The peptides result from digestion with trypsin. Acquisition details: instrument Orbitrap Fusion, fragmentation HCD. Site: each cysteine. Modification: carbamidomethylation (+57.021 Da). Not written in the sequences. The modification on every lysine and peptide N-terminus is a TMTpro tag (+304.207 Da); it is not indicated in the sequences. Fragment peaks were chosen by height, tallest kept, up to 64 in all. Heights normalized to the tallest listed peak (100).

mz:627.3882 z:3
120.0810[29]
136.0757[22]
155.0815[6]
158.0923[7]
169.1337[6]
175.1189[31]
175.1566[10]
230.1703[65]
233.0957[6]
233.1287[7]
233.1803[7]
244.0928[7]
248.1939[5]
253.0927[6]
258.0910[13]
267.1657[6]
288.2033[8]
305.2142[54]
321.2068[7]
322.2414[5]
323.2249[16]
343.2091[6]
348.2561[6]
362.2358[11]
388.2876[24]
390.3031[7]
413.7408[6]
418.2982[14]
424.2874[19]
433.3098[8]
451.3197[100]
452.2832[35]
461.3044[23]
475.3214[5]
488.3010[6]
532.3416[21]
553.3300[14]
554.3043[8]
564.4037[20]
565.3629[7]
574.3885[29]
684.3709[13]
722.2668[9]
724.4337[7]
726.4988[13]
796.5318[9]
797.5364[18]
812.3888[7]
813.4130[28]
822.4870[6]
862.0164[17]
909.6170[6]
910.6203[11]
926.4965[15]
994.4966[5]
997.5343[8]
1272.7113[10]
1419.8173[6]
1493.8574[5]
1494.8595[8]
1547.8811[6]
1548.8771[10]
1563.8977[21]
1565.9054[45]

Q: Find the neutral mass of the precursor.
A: 1879.143 Da [(m/z − 1.00728) × 3].

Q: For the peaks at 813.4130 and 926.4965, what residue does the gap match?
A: That is a gap of 113.0835, so it matches leucine or isoleucine (L/I) (residue mass 113.0841).

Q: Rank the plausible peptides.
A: FTMELAKK (very strong)

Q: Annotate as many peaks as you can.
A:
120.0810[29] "imm. F"
136.0757[22] "unassigned"
155.0815[6] "unassigned"
158.0923[7] "unassigned"
169.1337[6] "unassigned"
175.1189[31] "unassigned"
175.1566[10] "unassigned"
230.1703[65] "unassigned"
233.0957[6] "unassigned"
233.1287[7] "unassigned"
233.1803[7] "unassigned"
244.0928[7] "unassigned"
248.1939[5] "unassigned"
253.0927[6] "unassigned"
258.0910[13] "unassigned"
267.1657[6] "unassigned"
288.2033[8] "unassigned"
305.2142[54] "cleaved tag"
321.2068[7] "unassigned"
322.2414[5] "unassigned"
323.2249[16] "unassigned"
343.2091[6] "unassigned"
348.2561[6] "unassigned"
362.2358[11] "unassigned"
388.2876[24] "unassigned"
390.3031[7] "unassigned"
413.7408[6] "unassigned"
418.2982[14] "unassigned"
424.2874[19] "a1"
433.3098[8] "y1-H2O"
451.3197[100] "y1"
452.2832[35] "b1"
461.3044[23] "unassigned"
475.3214[5] "unassigned"
488.3010[6] "unassigned"
532.3416[21] "unassigned"
553.3300[14] "b2"
554.3043[8] "unassigned"
564.4037[20] "unassigned"
565.3629[7] "unassigned"
574.3885[29] "unassigned"
684.3709[13] "b3"
722.2668[9] "unassigned"
724.4337[7] "unassigned"
726.4988[13] "unassigned"
796.5318[9] "unassigned"
797.5364[18] "unassigned"
812.3888[7] "unassigned"
813.4130[28] "b4"
822.4870[6] "unassigned"
862.0164[17] "unassigned"
909.6170[6] "unassigned"
910.6203[11] "unassigned"
926.4965[15] "b5"
994.4966[5] "unassigned"
997.5343[8] "b6"
1272.7113[10] "unassigned"
1419.8173[6] "unassigned"
1493.8574[5] "unassigned"
1494.8595[8] "unassigned"
1547.8811[6] "unassigned"
1548.8771[10] "unassigned"
1563.8977[21] "unassigned"
1565.9054[45] "unassigned"